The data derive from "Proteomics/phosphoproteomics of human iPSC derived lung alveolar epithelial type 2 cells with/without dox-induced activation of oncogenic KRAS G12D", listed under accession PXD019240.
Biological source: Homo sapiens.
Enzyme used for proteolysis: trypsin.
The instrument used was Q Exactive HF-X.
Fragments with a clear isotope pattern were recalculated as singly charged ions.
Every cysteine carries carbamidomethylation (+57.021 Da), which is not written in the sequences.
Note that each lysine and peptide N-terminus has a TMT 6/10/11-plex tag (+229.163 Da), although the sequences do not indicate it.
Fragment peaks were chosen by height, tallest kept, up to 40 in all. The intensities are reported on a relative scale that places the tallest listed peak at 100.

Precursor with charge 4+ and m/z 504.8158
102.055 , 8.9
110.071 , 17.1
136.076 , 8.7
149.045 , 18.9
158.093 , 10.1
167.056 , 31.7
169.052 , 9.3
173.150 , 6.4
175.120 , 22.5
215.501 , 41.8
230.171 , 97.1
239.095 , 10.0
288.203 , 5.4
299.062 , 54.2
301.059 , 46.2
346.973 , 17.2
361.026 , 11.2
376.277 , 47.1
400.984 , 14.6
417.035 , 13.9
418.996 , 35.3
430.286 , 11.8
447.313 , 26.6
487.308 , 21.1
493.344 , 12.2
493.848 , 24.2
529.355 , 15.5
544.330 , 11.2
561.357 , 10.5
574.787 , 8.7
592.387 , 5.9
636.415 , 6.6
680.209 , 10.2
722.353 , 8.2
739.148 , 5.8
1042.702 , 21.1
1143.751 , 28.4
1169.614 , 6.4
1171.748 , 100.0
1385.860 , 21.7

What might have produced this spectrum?
TVVVKGEVNANAK, 0.99

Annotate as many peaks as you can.
376.28 y1; 447.31 y2; 561.36 y3; 430.29 b2; 529.36 b3; 493.34 b5++; 1042.70 b6; 1171.75 b7; 544.33 y3-NH3; 1143.75 a7; 102.06 imm E; 230.17 intact tag

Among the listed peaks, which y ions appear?
y1, y2 and y3.

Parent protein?
Galectin-8 (LGALS8, O00214), residues 200 to 212.